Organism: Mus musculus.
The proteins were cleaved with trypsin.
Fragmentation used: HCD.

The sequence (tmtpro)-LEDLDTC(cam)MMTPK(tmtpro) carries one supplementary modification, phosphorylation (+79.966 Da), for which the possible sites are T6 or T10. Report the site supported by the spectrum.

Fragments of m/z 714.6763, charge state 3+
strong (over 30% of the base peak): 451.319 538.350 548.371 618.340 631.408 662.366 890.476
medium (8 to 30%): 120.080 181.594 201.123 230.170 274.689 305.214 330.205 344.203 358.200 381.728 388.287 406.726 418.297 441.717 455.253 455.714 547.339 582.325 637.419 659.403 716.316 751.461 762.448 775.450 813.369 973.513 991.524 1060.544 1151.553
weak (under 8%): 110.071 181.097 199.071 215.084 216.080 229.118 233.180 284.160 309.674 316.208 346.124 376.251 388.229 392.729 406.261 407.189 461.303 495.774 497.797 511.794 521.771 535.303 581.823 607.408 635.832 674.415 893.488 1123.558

Modification site T10, peptide (tmtpro)-LEDLDTC(cam)MMT(ph)PK(tmtpro). A fit to b6+ at 991.524 and b7+ at 1151.553 is obtained with T10 and not with T6.

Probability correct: 0.99
Fragment assignments:
mz,ion
201.123,internal DL-CO
229.118,internal DL
274.689,y2++
305.214,cleaved tag
316.208,y3-H3PO4++
381.728,y4-H3PO4++
418.297,b1+
451.319,y1+
547.339,b2+
548.371,y2+
631.408,y3-H3PO4+
662.366,b3+
762.448,y4-H3PO4+
775.450,b4+
890.476,b5+
893.488,y5-H3PO4+
973.513,b6-H2O+
991.524,b6+
1123.558,a7+
1151.553,b7+